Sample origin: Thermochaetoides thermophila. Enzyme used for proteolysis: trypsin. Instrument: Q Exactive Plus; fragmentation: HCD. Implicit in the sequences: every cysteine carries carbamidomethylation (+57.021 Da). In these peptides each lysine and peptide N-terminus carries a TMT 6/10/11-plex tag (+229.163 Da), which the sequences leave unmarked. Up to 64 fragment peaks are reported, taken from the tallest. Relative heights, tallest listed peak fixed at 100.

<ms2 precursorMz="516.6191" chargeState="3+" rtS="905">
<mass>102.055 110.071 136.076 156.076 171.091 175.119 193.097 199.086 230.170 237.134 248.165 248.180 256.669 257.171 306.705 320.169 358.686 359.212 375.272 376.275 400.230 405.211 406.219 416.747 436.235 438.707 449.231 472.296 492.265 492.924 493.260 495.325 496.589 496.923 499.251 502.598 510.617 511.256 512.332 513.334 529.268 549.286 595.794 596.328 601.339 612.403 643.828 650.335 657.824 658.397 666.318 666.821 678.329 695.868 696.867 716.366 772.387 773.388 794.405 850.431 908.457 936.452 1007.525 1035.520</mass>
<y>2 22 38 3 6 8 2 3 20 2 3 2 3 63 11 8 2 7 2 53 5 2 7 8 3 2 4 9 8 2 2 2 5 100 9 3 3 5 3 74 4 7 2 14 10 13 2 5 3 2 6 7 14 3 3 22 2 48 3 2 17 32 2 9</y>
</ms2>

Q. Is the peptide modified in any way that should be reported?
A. Nope.

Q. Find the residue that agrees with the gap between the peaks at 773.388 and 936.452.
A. The spacing of 163.064 matches tyrosine (Y), whose residue mass is 163.063.

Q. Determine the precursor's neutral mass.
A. The neutral mass is 1546.835 Da, from (m/z − 1.00728) × 3.

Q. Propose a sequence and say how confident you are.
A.
- ELEDGYVHK | 99%

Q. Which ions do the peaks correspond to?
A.
102.055 → imm. E
110.071 → imm. H
136.076 → imm. Y
230.170 → cleaved tag
237.134 → VH internal
257.171 → y(2)^2
306.705 → y(3)^2
359.212 → b(1)
376.275 → y(1)
416.747 → y(5)^2
472.296 → b(2)
495.325 → y(2)-18
510.617 → parent-18^3
513.334 → y(2)
601.339 → b(3)
612.403 → y(3)
716.366 → b(4)
773.388 → b(5)
908.457 → a(6)
936.452 → b(6)
1007.525 → a(7)
1035.520 → b(7)

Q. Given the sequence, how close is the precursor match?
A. By calculation the m/z is 516.6205, which means an error of -2.7 ppm.

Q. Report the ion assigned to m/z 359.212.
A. Identity of m/z 359.212: b(1) - the first residue (E), charge 1+.